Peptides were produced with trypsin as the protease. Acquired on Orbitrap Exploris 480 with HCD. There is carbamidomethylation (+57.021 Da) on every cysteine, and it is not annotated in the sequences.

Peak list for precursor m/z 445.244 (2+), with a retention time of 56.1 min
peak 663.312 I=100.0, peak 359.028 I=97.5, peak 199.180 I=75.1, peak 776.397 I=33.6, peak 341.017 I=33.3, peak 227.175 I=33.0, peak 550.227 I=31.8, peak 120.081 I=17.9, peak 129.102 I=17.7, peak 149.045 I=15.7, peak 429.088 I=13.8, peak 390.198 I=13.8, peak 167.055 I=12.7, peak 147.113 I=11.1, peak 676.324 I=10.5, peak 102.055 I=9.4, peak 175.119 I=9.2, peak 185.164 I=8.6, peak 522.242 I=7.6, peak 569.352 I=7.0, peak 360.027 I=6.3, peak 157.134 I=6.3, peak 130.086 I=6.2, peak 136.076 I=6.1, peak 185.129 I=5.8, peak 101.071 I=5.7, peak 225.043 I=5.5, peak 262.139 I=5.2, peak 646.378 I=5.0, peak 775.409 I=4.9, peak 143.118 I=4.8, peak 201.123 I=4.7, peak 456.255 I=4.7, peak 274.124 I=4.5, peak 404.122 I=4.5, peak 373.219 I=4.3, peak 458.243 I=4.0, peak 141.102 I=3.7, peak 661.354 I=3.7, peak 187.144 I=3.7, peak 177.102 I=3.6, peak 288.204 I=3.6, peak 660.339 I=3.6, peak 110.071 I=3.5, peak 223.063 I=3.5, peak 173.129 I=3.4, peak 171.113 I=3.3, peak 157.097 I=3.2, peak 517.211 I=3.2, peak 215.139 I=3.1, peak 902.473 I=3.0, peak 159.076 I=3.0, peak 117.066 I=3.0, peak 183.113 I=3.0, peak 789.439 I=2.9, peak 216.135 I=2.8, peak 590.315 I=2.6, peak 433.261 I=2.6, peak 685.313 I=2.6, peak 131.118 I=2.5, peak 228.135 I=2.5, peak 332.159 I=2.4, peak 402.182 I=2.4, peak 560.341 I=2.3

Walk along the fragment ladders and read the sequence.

The precursor's neutral mass is 888.473 Da, given m/z 445.244 and charge 2+.

y ions in order from the C-terminus, measured from water plus a proton (19.018):
y1 147.113: +128.095 = K
y2 262.139: +115.026 = D
y(n) 390.198: +128.059 = a gap consistent with Q, or A + G
y(n) 550.227: +160.029 = C(+57.02)
y(n) 663.312: +113.085 = L/I
y(n) 776.397: +113.085 = L/I
Gap between the last y ion and the whole peptide (MH+): 113.08 = L/I

The steps fix LLLC[128.059 Da]DK, where a mass stands for residues that they leave open. L stands for leucine or isoleucine, which have the same mass.

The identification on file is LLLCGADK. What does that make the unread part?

- GA: calculated 128.059, observed 128.059
The peptide's calculated mass is 888.474 Da.

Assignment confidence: 0.99
Identified fragments: 147.113 is y1, 262.139 is y2, 390.198 is y4, 550.227 is y5, 663.312 is y6, 332.159 is y6++, 776.397 is y7, 227.175 is b2, 129.102 is y1-H2O, 130.086 is y1-NH3, 199.180 is a2, 274.124 is internal LC, 402.182 is internal LCGA, 404.122 is internal CGAD